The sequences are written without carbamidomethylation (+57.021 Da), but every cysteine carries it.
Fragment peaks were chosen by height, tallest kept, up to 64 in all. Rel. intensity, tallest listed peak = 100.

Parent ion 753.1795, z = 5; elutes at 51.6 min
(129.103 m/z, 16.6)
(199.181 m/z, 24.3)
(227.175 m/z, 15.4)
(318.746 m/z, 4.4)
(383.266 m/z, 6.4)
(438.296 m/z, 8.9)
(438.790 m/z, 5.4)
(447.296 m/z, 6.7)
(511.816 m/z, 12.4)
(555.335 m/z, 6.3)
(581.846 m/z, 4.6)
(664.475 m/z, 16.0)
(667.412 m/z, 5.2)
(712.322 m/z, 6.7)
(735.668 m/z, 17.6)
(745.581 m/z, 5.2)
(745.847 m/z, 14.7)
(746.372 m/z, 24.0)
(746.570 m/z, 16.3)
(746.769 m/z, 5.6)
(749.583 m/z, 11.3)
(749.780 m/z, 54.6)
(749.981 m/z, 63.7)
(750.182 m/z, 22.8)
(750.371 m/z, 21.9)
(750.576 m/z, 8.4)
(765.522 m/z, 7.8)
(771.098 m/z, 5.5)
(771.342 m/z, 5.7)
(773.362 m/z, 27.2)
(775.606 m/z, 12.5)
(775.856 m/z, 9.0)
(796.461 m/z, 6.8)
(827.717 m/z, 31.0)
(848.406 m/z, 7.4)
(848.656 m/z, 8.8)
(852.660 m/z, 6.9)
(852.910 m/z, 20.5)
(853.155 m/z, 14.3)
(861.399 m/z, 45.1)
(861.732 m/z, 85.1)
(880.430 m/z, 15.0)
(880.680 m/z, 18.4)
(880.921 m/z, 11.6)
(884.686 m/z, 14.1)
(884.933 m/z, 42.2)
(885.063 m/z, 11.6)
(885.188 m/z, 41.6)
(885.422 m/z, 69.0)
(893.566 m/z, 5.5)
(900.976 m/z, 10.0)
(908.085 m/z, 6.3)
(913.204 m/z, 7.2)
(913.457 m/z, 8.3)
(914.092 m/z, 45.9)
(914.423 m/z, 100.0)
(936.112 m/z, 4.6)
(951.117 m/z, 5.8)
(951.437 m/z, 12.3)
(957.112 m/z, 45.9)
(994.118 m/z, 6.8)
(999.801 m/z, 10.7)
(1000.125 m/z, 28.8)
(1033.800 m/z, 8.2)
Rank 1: IIKPVLTQESATYIAEEYSRLRSQDSM[Oxidation]SSDTAR
Probability: 0.90
Modified residues: oxidation on M27; Elemental formula: C159H261N45O58S; Calculated monoisotopic mass: 3760.8578 Da; Matched intensity: 55%; Bond coverage: 10 of 32; Source protein: DNA replication licensing factor MCM3 (MCM3, P25205); Taxon: Homo sapiens; Precursor neutral mass: 3760.861 Da; Stretches of unproven order: K3-L6, A15-R33
Identified fragments:
(129.103 m/z, 16.6) (unknown)
(199.181 m/z, 24.3) (a2)
(227.175 m/z, 15.4) (b2)
(318.746 m/z, 4.4) (unknown)
(383.266 m/z, 6.4) (b7^2)
(438.296 m/z, 8.9) (b8-H2O^2)
(438.790 m/z, 5.4) (unknown)
(447.296 m/z, 6.7) (b8^2)
(511.816 m/z, 12.4) (b9^2)
(555.335 m/z, 6.3) (b10^2)
(581.846 m/z, 4.6) (b11-H2O^2)
(664.475 m/z, 16.0) (b6)
(667.412 m/z, 5.2) (unknown)
(712.322 m/z, 6.7) (unknown)
(735.668 m/z, 17.6) (y19^3)
(745.581 m/z, 5.2) (unknown)
(745.847 m/z, 14.7) (unknown)
(746.372 m/z, 24.0) (unknown)
(746.570 m/z, 16.3) (unknown)
(746.769 m/z, 5.6) (unknown)
(749.583 m/z, 11.3) (p-H2O^5)
(749.780 m/z, 54.6) (p-NH3^5)
(749.981 m/z, 63.7) (p-NH3^5+i)
(750.182 m/z, 22.8) (p-NH3^5+2i)
(750.371 m/z, 21.9) (unknown)
(750.576 m/z, 8.4) (unknown)
(765.522 m/z, 7.8) (b7)
(771.098 m/z, 5.5) (unknown)
(771.342 m/z, 5.7) (unknown)
(773.362 m/z, 27.2) (y20^3)
(775.606 m/z, 12.5) (unknown)
(775.856 m/z, 9.0) (unknown)
(796.461 m/z, 6.8) (unknown)
(827.717 m/z, 31.0) (y21^3)
(848.406 m/z, 7.4) (unknown)
(848.656 m/z, 8.8) (unknown)
(852.660 m/z, 6.9) (unknown)
(852.910 m/z, 20.5) (unknown)
(853.155 m/z, 14.3) (unknown)
(861.399 m/z, 45.1) (y22^3)
(861.732 m/z, 85.1) (y22^3+i)
(880.430 m/z, 15.0) (unknown)
(880.680 m/z, 18.4) (unknown)
(880.921 m/z, 11.6) (unknown)
(884.686 m/z, 14.1) (unknown)
(884.933 m/z, 42.2) (unknown)
(885.063 m/z, 11.6) (unknown)
(885.188 m/z, 41.6) (unknown)
(885.422 m/z, 69.0) (unknown)
(893.566 m/z, 5.5) (unknown)
(900.976 m/z, 10.0) (unknown)
(908.085 m/z, 6.3) (unknown)
(913.204 m/z, 7.2) (unknown)
(913.457 m/z, 8.3) (unknown)
(914.092 m/z, 45.9) (y24^3)
(914.423 m/z, 100.0) (y24^3+i)
(936.112 m/z, 4.6) (unknown)
(951.117 m/z, 5.8) (unknown)
(951.437 m/z, 12.3) (unknown)
(957.112 m/z, 45.9) (y25^3)
(994.118 m/z, 6.8) (unknown)
(999.801 m/z, 10.7) (y26^3)
(1000.125 m/z, 28.8) (unknown)
(1033.800 m/z, 8.2) (unknown)

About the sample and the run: The sample comes from Homo sapiens. The peptides result from digestion with trypsin. Fragmentation was carried out by HCD.